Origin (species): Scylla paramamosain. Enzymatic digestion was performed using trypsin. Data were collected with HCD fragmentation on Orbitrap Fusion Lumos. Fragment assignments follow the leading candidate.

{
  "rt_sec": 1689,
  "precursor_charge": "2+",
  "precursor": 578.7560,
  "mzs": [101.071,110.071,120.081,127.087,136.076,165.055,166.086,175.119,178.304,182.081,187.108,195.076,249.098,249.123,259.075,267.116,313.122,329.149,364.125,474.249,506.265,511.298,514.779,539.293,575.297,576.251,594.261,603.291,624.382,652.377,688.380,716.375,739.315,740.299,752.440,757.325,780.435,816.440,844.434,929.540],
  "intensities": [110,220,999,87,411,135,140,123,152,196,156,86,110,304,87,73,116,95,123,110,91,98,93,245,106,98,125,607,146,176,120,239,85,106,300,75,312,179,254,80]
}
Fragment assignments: 120.081 -> imm F; 136.076 -> imm Y; 110.071 -> imm H; 182.081 -> y1; 594.261 -> b5; 364.125 -> b3-17; 249.098 -> b2-17; 101.071 -> a1; 740.299 -> b6-17; 576.251 -> b5-18; 329.149 -> y2; 739.315 -> b6-18; 757.325 -> b6
Ranking:
1. QHDVNYAFY: 0.99
Chemical formula: C54H69N13O16
Matched intensity: 37%
Bond coverage: 4 of 8
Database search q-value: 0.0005
Measured neutral mass: 1155.497 Da
Cleavage: one end was not made by the enzyme